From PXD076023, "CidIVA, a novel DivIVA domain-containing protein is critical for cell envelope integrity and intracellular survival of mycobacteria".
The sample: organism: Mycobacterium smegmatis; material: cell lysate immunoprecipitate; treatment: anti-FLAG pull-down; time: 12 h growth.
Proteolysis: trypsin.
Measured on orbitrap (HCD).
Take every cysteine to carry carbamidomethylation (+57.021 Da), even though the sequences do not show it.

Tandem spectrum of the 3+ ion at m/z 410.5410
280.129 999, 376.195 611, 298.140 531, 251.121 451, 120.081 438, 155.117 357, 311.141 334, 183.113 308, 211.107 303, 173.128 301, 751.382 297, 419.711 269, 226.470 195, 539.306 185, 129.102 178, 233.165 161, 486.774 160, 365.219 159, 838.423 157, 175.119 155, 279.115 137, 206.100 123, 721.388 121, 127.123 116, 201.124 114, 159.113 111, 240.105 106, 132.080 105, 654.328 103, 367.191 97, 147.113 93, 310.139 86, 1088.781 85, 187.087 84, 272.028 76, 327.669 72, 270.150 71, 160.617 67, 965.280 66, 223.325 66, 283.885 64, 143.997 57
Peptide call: MFLSPDGHAVR [very strong, 98%]
Mods: none
Formula: C54H84N16O15S
Mass error: -0.9 ppm
Matched intensity: 35%
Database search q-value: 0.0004
Order taken from the database: M1-F2, G7-V10
Ions assigned:
175.12 → y1
539.31 → y5
654.33 → y6
327.67 → y6++
751.38 → y7
376.20 → y7++
838.42 → y8
419.71 → y8++
279.12 → b2
367.19 → y7-H2O++
251.12 → a2
120.08 → immonium F